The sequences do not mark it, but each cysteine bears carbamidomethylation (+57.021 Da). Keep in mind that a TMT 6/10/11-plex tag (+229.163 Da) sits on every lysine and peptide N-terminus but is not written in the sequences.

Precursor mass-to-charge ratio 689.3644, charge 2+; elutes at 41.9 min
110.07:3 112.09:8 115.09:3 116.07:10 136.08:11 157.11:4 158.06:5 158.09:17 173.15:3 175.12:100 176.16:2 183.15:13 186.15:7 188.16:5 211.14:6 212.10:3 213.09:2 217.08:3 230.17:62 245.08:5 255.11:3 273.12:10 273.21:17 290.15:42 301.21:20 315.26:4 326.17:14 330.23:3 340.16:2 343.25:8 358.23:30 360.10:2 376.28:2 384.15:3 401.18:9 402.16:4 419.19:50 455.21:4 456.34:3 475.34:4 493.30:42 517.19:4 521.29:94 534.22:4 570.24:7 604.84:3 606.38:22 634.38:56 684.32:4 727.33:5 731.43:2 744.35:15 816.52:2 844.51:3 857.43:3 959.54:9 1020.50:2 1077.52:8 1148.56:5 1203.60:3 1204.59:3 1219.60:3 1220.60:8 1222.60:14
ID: AGYIPIDEDR (confidence 99%)
Modified residues: only the fixed ones | Elemental formula: C58[13C]4H97N14[15N]O20 | Calculated mass: 1376.7139 Da | Mass error: +0.3 ppm | Bonds covered: 9 of 9 | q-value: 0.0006 | Source protein: Beta-sarcoglycan (Sgcb, P82349) | Species: Mus musculus | Order not fixed by the main ion series: none
Fragment annotation: {"Imm-R-NH3": 112.09, "Imm-Y": 136.08, "y1-H2O": 157.11, "y1-NH3": 158.09, "y1": 175.12, "internal IP-CO": 183.15, "internal IP": 211.14, "internal DE-CO": 217.08, "cleaved tag": 230.17, "internal DE": 245.08, "y2-NH3": 273.12, "a1": 273.21, "y2": 290.15, "b1": 301.21, "internal PID": 326.17, "a2": 330.23, "b2": 358.23, "internal DED": 360.10, "y3-H2O": 401.18, "y3-NH3": 402.16, "y3": 419.19, "internal PIDE": 455.21, "a3": 493.30, "y4-NH3": 517.19, "b3": 521.29, "y4": 534.22, "internal PIDED": 570.24, "a4": 606.38, "b4": 634.38, "y6-NH3": 727.33, "b5": 731.43, "y6": 744.35, "a6": 816.52, "b6": 844.51, "y7": 857.43, "b7": 959.54, "y8": 1020.50, "y9": 1077.52}

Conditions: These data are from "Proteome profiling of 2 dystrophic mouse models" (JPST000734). Organism of origin: Mus musculus. Experimental condition: strain: C57BL/6 background; material: tibialis anterior muscle; health: mixed: healthy and Duchenne muscular dystrophy models; time: 16 weeks of age; multiplexed genotypes: wild type, mdx, mdx52 (3 mice each); fraction: IEF fraction 22. The digesting enzyme was trypsin. The spectra come from Q Exactive, and fragmentation was by HCD.